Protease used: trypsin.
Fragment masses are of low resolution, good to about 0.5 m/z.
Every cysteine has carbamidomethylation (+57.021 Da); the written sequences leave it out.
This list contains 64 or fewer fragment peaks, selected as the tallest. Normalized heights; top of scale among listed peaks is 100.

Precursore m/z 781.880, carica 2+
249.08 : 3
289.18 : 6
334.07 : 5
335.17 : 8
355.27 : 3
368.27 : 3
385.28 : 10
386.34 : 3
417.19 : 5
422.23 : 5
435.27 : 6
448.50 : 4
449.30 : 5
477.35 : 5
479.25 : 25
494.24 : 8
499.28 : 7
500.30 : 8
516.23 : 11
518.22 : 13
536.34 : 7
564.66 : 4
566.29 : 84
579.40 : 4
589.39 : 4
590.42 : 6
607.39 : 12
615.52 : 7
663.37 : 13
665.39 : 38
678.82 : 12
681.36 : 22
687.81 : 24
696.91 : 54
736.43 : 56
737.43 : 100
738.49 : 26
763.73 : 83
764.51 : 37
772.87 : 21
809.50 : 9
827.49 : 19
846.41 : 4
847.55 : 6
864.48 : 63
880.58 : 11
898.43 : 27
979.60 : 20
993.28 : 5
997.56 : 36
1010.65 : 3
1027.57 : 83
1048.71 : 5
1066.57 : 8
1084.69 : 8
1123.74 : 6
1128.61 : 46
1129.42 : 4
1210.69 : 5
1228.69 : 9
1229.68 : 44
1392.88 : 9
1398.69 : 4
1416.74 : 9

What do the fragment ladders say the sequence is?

Precursor record: m/z 781.880 | charge 2+ | neutral mass 1561.745 Da.

Starting from water plus a proton (19.018), the y series reads from the C-terminus:
y? 335.17: +316.15 = maybe C(+57.02) + R; order not shown
y? 422.23: +87.06 = S
y? 479.25: +57.02 = G
y? 566.29: +87.04 = S
y? 665.39: +99.10 = V
y? 736.43: +71.04 = A
y? 864.48: +128.05 = K/Q
y? 1027.57: +163.09 = Y
y? 1128.61: +101.04 = T
y? 1229.68: +101.07 = T
y? 1392.88: +163.20 = Y
From the last y ion to the whole peptide (MH+): 169.87 = maybe A + V, or G + L/I; order not shown

Take a proton (1.007) as the start and read the b series from the N-terminus:
b? 435.27: +434.26 = unidentified residues
b? 536.34: +101.07 = T
b? 827.49: +291.15 = maybe C(+57.02) + M, or K/Q + Y; order not shown
b? 898.43: +70.94 = A
b? 997.56: +99.13 = V
b? 1084.69: +87.13 = S
b? 1228.69: +144.00 = maybe G + S; order not shown
b? 1416.74: +188.05 = maybe G + M, or S + T; order not shown
Subtracting water and the last b ion from MH+: 128.00 = K/Q

Reading, N- to C-terminus: {169.87}YTTY(K/Q)AVSGS{188.05}(K/Q) (unresolved stretches are given as masses).

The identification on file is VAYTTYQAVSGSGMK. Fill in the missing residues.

VA accounts for the 169.87 gap (calc. 170.106).
GM accounts for the 188.05 gap (calc. 188.062).
The peptide's calculated mass is 1561.745 Da.

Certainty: high
Ions assigned: 335.17 = y3 | 422.23 = y4 | 479.25 = y5 | 566.29 = y6 | 665.39 = y7 | 736.43 = y8 | 864.48 = y9 | 1027.57 = y10 | 1128.61 = y11 | 1229.68 = y12 | 615.52 = y12++ | 1392.88 = y13 | 696.91 = y13++ | 435.27 = b4 | 536.34 = b5 | 827.49 = b7 | 898.43 = b8 | 997.56 = b9 | 1084.69 = b10 | 1228.69 = b12 | 1416.74 = b14 | 846.41 = y9-H2O | 847.55 = y9-NH3 | 1010.65 = y10-NH3 | 417.19 = b4-H2O | 518.22 = b5-H2O | 681.36 = b6-H2O | 809.50 = b7-H2O | 880.58 = b8-H2O | 979.60 = b9-H2O | 1066.57 = b10-H2O | 1123.74 = b11-H2O | 1210.69 = b12-H2O | 1398.69 = b14-H2O | 772.87 = precursor-H2O++ | 1129.42 = y11 isotope